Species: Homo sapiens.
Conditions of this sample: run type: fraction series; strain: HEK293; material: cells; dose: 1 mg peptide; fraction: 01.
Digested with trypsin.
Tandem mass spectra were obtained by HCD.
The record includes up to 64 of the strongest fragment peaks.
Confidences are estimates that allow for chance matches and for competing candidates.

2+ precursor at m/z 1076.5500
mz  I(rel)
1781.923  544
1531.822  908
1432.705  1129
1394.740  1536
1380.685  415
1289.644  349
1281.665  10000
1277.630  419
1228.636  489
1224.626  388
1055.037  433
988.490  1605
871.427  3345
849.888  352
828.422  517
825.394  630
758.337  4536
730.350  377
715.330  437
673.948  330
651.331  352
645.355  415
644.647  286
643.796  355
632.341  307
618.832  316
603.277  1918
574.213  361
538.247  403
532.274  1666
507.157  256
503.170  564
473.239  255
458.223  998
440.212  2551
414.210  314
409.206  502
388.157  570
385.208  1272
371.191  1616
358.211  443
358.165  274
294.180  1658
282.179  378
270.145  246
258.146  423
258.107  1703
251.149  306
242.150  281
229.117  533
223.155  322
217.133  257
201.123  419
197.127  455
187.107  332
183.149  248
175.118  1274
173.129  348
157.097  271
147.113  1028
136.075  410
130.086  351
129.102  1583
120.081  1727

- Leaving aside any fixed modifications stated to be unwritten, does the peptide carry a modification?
  Yes, namely carbamylation on the N-terminus.

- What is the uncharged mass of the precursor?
  2151.085 Da. Working: subtract the proton mass 1.00728 from the m/z, then multiply by 2.

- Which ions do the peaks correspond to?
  {"y1+ +K": 147.113, "y2+ +F": 294.180, "y3+ +D": 409.206, "y4+ +E": 538.247, "y5+ +I": 651.331, "y7+ +SS": 825.394, "y11+": 1281.665, "y12+ +I": 1394.740, "y13+ +H": 1531.822, "b2+ +(+43.01)-DV": 258.107, "b3+ +L": 371.191, "b4+ +S": 458.223, "b6+ +YH": 758.337, "b7+ +I": 871.427, "b10+ +PFL": 1228.636, "y1-H2O+": 129.102, "y1-NH3+": 130.086, "b4-H2O+": 440.212, "b5-H2O+": 603.277, "a6+": 730.350, "internal LS-CO": 173.129, "internal VS": 187.107, "internal LS": 201.123, "internal HI-CO": 223.155, "internal HI": 251.149, "internal IPF": 358.211, "internal SYH": 388.157, "internal YHI": 414.210, "F immonium": 120.081, "Y immonium": 136.075}

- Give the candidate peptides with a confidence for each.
  (+43.01)-DVLSYHIPFLVSSIEDFK
Confidence: almost certain